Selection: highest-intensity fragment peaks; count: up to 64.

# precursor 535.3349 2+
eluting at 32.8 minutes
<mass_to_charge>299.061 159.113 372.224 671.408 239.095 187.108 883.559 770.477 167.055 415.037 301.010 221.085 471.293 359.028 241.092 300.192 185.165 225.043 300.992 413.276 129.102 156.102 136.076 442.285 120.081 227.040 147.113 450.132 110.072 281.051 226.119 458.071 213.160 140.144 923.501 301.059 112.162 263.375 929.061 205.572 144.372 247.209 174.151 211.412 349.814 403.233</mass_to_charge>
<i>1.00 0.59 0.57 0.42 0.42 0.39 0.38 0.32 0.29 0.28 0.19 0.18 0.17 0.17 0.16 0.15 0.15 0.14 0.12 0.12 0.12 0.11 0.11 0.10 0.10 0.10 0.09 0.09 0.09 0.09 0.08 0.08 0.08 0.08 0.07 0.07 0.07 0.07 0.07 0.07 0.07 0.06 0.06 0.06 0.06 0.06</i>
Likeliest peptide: SVIVK(+72.02)VPQK [very likely, 90%]
Mods: lactylation on K5; Molecular formula: C49H88N12O14; Error: +0.9 ppm; Share of listed intensity explained: 41%; Cleavages seen: 6 of 8; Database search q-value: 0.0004
Ion assignments: y1-H2O 129.10, y1 147.11, a2 159.11, b2 187.11, b3 300.19, y3 372.22, internal IVK(+72.02) 413.28, y7++ 442.29, y4 471.29, y5 671.41, y6 770.48, y7 883.56

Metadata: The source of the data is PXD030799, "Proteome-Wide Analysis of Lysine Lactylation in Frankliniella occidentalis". organism=Frankliniella sp. BIOUG14947-G11. The digest was prepared with trypsin. Which instrument and fragmentation? Q Exactive HF and HCD.